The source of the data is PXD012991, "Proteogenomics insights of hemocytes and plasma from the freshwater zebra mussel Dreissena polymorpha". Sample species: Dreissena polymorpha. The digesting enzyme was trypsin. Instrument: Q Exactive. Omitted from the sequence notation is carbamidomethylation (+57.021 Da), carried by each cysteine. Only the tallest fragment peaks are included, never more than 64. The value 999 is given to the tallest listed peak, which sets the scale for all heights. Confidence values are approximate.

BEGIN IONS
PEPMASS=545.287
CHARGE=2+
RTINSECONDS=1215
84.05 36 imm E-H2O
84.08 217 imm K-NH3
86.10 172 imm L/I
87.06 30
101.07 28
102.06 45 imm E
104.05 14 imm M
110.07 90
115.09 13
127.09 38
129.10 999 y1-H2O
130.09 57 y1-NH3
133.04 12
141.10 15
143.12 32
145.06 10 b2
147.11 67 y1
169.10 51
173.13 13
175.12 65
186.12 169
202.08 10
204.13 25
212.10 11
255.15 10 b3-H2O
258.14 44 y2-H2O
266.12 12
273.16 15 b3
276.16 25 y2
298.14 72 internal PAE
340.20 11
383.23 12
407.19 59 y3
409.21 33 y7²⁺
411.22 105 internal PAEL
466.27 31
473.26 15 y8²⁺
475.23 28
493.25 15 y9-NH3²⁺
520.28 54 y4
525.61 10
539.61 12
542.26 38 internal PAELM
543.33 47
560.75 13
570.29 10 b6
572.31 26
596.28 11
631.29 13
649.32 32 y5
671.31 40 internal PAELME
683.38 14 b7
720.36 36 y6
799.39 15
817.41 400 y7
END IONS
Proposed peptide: SGKPAELMEK
Probability correct: 90%
Could also be: none
Modifications: none
Chemical formula: C46H80N12O16S
Calculated mass: 1088.5536 Da
Backbone bonds with an ion: 8 of 9
Stretches of unproven order: S1-G2